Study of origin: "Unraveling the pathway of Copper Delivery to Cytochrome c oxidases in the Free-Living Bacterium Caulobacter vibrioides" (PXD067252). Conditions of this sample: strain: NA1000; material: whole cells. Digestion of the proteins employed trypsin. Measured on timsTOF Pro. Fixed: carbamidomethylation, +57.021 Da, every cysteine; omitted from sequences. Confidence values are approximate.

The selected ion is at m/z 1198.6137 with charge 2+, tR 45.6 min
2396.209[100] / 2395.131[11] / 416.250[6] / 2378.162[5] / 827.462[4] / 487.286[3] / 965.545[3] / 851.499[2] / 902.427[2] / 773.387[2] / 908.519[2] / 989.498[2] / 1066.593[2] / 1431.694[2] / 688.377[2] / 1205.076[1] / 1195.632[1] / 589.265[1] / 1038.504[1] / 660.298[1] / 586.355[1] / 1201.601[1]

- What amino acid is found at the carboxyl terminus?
  Lysine (K).

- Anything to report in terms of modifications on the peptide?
  None to report.

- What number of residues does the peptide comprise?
  Number of residues: 24.

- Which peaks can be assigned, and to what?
  y4+ = 416.250, y5+ = 487.286, y6+ = 586.355, y9+ = 851.499, y10+ = 908.519, y11+ = 965.545, y12+ = 1066.593, y13+ = 1195.632, b6+ = 589.265, b7+ = 660.298, b8+ = 773.387, b9+ = 902.427, b11+ = 1201.601, b13+ = 1431.694, prec+ = 2396.209

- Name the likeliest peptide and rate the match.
  TPEGGFALEWLETGGPPAVAPATK (99%)

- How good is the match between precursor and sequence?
  The deviation from the calculated m/z of 1198.6103 is +2.9 ppm.

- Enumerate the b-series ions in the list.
  b6, b7, b8, b9, b11 and b13.

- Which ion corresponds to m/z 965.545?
  The ion y11+ accounts for m/z 965.545: the last 11 residues (GGPPAVAPATK), charge 1+.

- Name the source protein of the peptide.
  histidine kinase (CCNA_03675, A0A0H3CCT3), residues 403 to 426.